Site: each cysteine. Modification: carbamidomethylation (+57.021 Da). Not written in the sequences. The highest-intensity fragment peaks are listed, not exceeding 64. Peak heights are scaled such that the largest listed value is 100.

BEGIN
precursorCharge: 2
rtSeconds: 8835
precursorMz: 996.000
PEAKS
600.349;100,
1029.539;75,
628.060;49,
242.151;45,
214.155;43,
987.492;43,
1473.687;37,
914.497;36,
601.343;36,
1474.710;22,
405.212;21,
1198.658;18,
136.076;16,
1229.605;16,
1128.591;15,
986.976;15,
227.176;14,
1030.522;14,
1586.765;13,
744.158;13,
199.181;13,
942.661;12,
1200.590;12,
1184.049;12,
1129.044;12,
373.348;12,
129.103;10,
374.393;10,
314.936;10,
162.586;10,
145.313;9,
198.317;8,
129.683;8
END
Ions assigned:
imm. Y	136.076
a2	214.155
b2	242.151
b3	405.212
y5	600.349
y8	914.497
precursor-NH3^2	987.492
y9	1029.539
y10	1128.591
Top candidate: QLYIDETVN[Deamidated]SNIPTNLR
How sure: high, 90%
Other candidates: -
Modifications: deamidation on N9
Elemental formula: C86H139N23O31
Bonds covered: 6 of 16
Protein match: Fibrinogen beta chain (FGB, P02675)
Location: 180-196
Species: Homo sapiens
Precursor neutral mass: 1989.985 Da

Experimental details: Organism: Homo sapiens. Recorded for this sample: material: formalin-fixed paraffin-embedded tumor tissue; clinical group: diffuse large B-cell lymphoma; mixed: patient tumor and super-SILAC cell line standard; extract: tryptic peptides, strong anion exchange fractionation. The fragmentation method was HCD.